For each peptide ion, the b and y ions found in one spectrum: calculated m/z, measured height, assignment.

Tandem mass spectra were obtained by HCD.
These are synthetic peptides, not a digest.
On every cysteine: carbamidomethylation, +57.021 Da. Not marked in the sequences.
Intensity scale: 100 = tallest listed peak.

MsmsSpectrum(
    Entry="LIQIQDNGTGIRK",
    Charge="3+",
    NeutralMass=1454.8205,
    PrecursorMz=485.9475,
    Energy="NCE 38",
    data=[(147.113, 11, "y1"), (152.111, 1, "y2²⁺"), (227.175, 30, "b2"), (237.163, 2, "y4²⁺"), (287.687, 3, "y5²⁺"), (303.214, 18, "y2"), (316.198, 3, "y6²⁺"), (355.234, 20, "b3"), (373.219, 12, "y7²⁺"), (416.298, 6, "y3"), (430.733, 8, "y8²⁺"), (473.319, 52, "y4"), (494.762, 14, "y9²⁺"), (551.304, 8, "y10²⁺"), (574.367, 26, "y5"), (631.389, 60, "y6"), (745.432, 71, "y7"), (860.458, 100, "y8"), (988.517, 80, "y9"), (1101.601, 17, "y10")]
)

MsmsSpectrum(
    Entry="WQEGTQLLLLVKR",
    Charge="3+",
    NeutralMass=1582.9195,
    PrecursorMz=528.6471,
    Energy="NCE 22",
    data=[(175.119, 1, "y1"), (258.187, 1, "y4²⁺"), (314.729, 2, "y5²⁺"), (315.145, 21, "b2"), (371.271, 1, "y6²⁺"), (402.282, 3, "y3"), (444.188, 4, "b3"), (491.842, 2, "y8²⁺"), (515.366, 7, "y4"), (542.366, 2, "y9²⁺"), (570.877, 22, "y10²⁺"), (628.450, 7, "y5"), (635.398, 100, "y11²⁺"), (699.427, 26, "y12²⁺"), (730.315, 2, "b6"), (741.535, 3, "y6"), (843.400, 3, "b7"), (854.619, 1, "y7"), (956.484, 2, "b8")]
)

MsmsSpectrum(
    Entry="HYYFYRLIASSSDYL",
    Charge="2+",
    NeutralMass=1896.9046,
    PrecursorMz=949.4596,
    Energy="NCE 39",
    data=[(132.102, 6, "y1"), (295.165, 15, "y2"), (301.130, 100, "b2"), (464.193, 13, "b3"), (522.259, 6, "b7²⁺"), (611.261, 8, "b4"), (930.426, 12, "b6"), (1043.510, 7, "b7"), (1227.631, 5, "b9"), (1287.658, 7, "y11"), (1434.726, 10, "y12"), (1597.790, 26, "y13"), (1603.754, 32, "b13"), (1760.853, 16, "y14")]
)

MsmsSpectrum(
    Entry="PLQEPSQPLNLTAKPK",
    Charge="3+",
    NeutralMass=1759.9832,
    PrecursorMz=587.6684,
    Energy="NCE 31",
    data=[(147.113, 7, "y1"), (211.144, 38, "b2"), (244.166, 41, "y2"), (272.676, 2, "y5²⁺"), (329.218, 3, "y6²⁺"), (339.203, 32, "b3"), (372.261, 11, "y3"), (386.240, 8, "y7²⁺"), (442.782, 2, "y8²⁺"), (443.298, 16, "y4"), (468.245, 77, "b4"), (491.308, 78, "y9²⁺"), (544.345, 54, "y5"), (555.338, 2, "y10²⁺"), (565.298, 6, "b5"), (598.854, 2, "y11²⁺"), (647.380, 42, "y12²⁺"), (652.330, 20, "b6"), (657.429, 35, "y6"), (711.901, 11, "y13²⁺"), (771.472, 94, "y7"), (775.930, 15, "y14²⁺"), (780.389, 100, "b7"), (832.473, 8, "y15²⁺"), (884.556, 14, "y8"), (981.609, 55, "y9"), (990.525, 6, "b9"), (1104.568, 4, "b10"), (1293.753, 6, "y12")]
)

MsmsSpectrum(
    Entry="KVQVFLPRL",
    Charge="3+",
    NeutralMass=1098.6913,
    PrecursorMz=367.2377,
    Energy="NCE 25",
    data=[(132.102, 2, "y1"), (193.132, 8, "y3²⁺"), (228.171, 1, "b2"), (249.674, 1, "y4²⁺"), (288.203, 1, "y2"), (301.687, 1, "b5²⁺"), (323.208, 1, "y5²⁺"), (356.229, 9, "b3"), (385.256, 100, "y3"), (455.298, 35, "b4"), (498.340, 27, "y4"), (602.366, 39, "b5"), (645.408, 10, "y5"), (715.450, 1, "b6")]
)